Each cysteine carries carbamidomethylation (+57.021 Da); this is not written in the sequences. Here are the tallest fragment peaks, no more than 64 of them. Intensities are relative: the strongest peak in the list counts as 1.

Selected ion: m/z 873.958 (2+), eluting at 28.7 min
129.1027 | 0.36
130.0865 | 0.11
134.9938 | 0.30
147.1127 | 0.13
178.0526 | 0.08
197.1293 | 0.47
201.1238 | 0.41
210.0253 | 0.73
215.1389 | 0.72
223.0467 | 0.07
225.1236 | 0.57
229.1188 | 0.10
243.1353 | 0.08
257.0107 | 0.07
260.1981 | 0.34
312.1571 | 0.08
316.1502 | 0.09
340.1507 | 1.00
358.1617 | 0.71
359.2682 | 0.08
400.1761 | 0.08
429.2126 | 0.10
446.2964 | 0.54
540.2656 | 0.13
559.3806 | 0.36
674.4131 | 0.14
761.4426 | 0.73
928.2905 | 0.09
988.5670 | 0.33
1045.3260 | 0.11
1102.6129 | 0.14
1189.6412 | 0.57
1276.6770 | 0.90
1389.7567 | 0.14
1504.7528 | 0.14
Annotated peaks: 147.11 y1; 260.20 y2; 359.27 y3; 446.30 y4; 559.38 y5; 674.41 y6; 761.44 y7; 988.57 y9; 1102.61 y10; 1189.64 y11; 1276.68 y12; 1389.76 y13; 243.14 b2; 358.16 b3; 129.10 y1-18; 130.09 y1-17; 225.12 b2-18; 340.15 b3-18; 540.27 b5-18; 215.14 a2; 201.12 internal LS; 229.12 internal LD; 316.15 internal DLS; 429.21 internal SNNI
Assignment: ELDLSSNNISDISVLK
ID confidence: firm
Other possibilities: n/a
Modified residues: none; Theoretical neutral mass: 1745.9047 Da; Explained intensity: 80%; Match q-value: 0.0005; Order not shown by the fragments: E1-L2, N8-I9

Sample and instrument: Peptides were produced with trypsin as the protease. The peptide ions were fragmented by HCD; the mass spectrometer was Q Exactive HF.